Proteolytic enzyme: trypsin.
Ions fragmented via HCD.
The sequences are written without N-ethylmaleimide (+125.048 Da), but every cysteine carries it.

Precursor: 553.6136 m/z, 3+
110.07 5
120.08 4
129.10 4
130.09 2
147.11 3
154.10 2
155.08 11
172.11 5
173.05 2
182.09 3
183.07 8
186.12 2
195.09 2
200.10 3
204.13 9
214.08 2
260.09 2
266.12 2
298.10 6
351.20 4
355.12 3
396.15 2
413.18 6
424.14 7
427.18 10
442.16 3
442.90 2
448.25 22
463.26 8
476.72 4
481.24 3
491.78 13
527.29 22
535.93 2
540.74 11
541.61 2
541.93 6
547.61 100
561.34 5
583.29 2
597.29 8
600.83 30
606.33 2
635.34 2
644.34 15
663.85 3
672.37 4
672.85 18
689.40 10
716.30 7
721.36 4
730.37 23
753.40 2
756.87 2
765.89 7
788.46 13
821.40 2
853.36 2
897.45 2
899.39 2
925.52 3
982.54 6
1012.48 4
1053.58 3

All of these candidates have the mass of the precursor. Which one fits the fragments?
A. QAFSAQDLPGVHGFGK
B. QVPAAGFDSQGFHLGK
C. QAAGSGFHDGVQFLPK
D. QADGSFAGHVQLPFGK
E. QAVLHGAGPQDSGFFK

Candidate D.

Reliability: 99%
Marked peaks:
* 147.11 = y1 +K
* 204.13 = y2 +G
* 351.20 = y3 +F
* 448.25 = y4 +P
* 561.34 = y5 +L
* 689.40 = y6 +Q
* 788.46 = y7 +V
* 925.52 = y8 +H
* 463.26 = y8^2
* 982.54 = y9 +G
* 491.78 = y9^2
* 1053.58 = y10 +A
* 527.29 = y10^2
* 600.83 = y11^2 +F
* 644.34 = y12^2 +S
* 672.85 = y13^2 +G
* 730.37 = y14^2 +D
* 765.89 = y15^2 +A
* 200.10 = b2 +QA
* 756.87 = b15^2
* 129.10 = y1-H2O
* 130.09 = y1-NH3
* 186.12 = y2-H2O
* 672.37 = y6-NH3
* 635.34 = y12-H2O^2
* 663.85 = y13-H2O^2
* 721.36 = y14-H2O^2
* 182.09 = b2-H2O
* 183.07 = b2-NH3
* 298.10 = b3-NH3
* 355.12 = b4-NH3
* 442.16 = b5-NH3
* 716.30 = b8-H2O
* 853.36 = b9-H2O
* 427.18 = b9-H2O^2
* 476.72 = b10-H2O^2
* 540.74 = b11-H2O^2
* 597.29 = b12-H2O^2
* 172.11 = a2
* 547.61 = precursor-H2O^3
* 173.05 = internal-DG
* 195.09 = internal-GH
* 260.09 = internal-DGS
* 266.12 = internal-AGH
* 110.07 = immonium H
* 120.08 = immonium F